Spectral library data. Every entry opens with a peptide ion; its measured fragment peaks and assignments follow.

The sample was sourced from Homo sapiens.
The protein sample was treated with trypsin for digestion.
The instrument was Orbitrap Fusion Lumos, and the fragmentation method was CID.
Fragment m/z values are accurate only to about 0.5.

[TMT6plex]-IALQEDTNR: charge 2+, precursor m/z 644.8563
230.12   0.074, 287.12   0.042, 315.20   0.083 <a1>, 343.28   0.150 <b1>, 359.14   0.049, 372.25   0.041 <y3-H2O>, 376.27   0.073, 389.19   0.072
390.25   0.407 <y3>, 414.30   0.102 <b2>, 416.17   0.041, 433.32   0.207, 434.33   0.075, 469.70   0.047, 498.24   0.084, 503.59   0.038
505.27   0.203 <y4>, 516.24   0.089, 527.43   0.091 <b3>, 533.30   0.460, 545.29   0.052, 548.93   0.086, 557.00   0.066, 557.72   0.054
565.74   0.123, 582.28   0.046, 593.30   0.327, 595.75   0.050, 602.10   0.042, 609.30   0.060, 612.72   0.077, 613.66   0.057
614.95   0.080, 622.81   0.077, 627.24   0.140, 628.25   0.066, 630.61   0.046, 631.98   0.089, 636.08   0.628 <parent-H2O²⁺>, 655.37   0.058 <b4>
678.07   0.059, 696.35   0.159, 756.44   1.000, 757.29   0.103, 762.31   0.053 <y6>, 784.49   0.188 <b5>, 855.49   0.318, 856.37   0.113
872.49   0.053, 875.40   0.130 <y7>, 899.54   0.897 <b6>, 900.57   0.054 <b6 isotope>, 913.41   0.063, 946.41   0.370 <y8>, 1000.70   0.073 <b7>, 1001.62   0.047 <b7 isotope>
1002.54   0.122, 1059.55   0.097, 1114.58   0.141 <b8>, 1116.50   0.037, 1130.61   0.153, 1131.57   0.220, 1132.66   0.169, 1134.59   0.322
Reliability: very high